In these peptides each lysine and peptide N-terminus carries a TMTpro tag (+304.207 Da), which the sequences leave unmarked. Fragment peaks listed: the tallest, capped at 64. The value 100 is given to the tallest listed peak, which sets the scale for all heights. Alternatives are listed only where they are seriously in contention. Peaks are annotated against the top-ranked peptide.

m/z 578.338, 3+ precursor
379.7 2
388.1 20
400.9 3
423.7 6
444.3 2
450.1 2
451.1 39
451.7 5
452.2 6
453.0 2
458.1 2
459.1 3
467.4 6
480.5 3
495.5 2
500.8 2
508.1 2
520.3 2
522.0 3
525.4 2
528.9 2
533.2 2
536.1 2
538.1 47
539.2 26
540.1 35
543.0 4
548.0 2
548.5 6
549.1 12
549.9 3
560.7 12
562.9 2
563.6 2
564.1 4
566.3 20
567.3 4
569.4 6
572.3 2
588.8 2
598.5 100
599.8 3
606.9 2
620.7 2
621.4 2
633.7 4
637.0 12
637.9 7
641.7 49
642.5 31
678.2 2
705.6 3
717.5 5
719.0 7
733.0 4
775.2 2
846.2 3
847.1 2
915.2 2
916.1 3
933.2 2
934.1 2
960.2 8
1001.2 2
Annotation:
451.1 y1+
538.1 y2+
637.0 y3+
846.2 b5+
933.2 b6+
549.1 b7++
598.5 b8++
641.7 b9++
847.1 b5+ M+1
934.1 b6+ M+1
Rank 1: ADELLSYVSK - near certain
PTMs: only the fixed ones
Formula: C66[13C]14H131N13[15N]4O24
Calculated monoisotopic mass: 1731.9904 Da
Backbone bonds with an ion: 5 of 9
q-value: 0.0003
Precursor neutral mass: 1731.992 Da
Residues whose order the peaks leave open: A1-L5

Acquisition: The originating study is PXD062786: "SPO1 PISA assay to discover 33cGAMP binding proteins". Sample origin: Bacillus phage SPO1. The study asks which proteins in Bacillus phage SPO1-infected cell lysate bind the bacterial immune signal 3′3′-cGAMP, as part of discovering the anti-CBASS protein Acb4. Lysates were incubated with buffer, 3′3′-cGAMP or 3′3′-cGG, heated across a temperature gradient, and the soluble proteins were compared by TMT-multiplexed proteome integral solubility alteration (PISA) proteomics. Recorded for this sample: material: phage-infected cell lysate; extract: soluble protein after heat treatment (PISA); multiplexed conditions: buffer control, 3′3′-cGAMP 200 µM, 3′3′-cGG 200 µM; heat gradient 48–58 °C. The sample was digested using trypsin. The instrument in this experiment was Orbitrap Eclipse; ions were fragmented by CID. Fragment tolerance: 0.5 m/z.